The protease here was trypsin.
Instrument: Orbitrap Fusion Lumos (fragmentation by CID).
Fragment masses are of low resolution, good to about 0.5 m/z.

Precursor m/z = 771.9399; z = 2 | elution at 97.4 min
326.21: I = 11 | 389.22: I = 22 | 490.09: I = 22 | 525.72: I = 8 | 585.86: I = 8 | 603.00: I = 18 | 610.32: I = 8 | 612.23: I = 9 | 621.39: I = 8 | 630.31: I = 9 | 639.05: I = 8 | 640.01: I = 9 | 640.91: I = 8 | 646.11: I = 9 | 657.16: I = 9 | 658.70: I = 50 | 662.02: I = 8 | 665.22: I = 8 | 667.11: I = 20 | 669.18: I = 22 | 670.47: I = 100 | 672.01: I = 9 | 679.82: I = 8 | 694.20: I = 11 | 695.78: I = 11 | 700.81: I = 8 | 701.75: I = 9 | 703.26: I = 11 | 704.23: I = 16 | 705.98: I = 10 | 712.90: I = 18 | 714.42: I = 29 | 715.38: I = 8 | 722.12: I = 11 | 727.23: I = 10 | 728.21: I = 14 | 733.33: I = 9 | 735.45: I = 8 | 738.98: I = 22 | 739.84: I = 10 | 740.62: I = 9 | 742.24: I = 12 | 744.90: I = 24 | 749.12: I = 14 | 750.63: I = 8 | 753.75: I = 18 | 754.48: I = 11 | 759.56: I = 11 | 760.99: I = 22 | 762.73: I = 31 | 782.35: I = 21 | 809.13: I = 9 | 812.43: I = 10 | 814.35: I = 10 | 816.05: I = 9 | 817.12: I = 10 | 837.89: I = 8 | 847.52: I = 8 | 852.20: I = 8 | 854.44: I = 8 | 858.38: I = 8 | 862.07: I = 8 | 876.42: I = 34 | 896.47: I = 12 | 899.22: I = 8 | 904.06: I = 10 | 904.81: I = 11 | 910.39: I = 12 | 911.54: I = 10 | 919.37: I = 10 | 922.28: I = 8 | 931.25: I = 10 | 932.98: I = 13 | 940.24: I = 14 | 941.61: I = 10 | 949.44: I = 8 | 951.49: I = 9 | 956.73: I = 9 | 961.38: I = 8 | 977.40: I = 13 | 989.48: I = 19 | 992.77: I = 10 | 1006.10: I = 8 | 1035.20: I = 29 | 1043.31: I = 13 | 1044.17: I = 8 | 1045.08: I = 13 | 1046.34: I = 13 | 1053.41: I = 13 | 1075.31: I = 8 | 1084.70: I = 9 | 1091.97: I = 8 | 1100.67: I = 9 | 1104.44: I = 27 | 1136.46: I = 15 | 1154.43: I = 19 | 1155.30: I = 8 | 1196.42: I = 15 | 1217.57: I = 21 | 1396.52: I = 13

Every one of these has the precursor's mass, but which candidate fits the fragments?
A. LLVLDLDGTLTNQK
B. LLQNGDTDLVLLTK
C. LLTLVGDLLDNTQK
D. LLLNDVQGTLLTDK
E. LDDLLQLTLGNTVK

The answer is LLVLDLDGTLTNQK, option A. Matched b and y ions stand at 18 for A, 5 for B, 6 for C, 3 for D and 3 for E.

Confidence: 99%
Assignments: 326.21 [b3+]; 389.22 [y3+]; 490.09 [y4+]; 658.70 [y12++]; 667.11 [b6+]; 704.23 [y6+]; 762.73 [p-H2O++]; 782.35 [b7+]; 858.38 [y8-H2O+]; 876.42 [y8+]; 989.48 [y9+]; 1053.41 [b10+]; 1104.44 [y10+]; 1136.46 [b11-H2O+]; 1154.43 [b11+]; 1155.30 [b11+ isotope]; 1217.57 [y11+]; 1396.52 [b13+]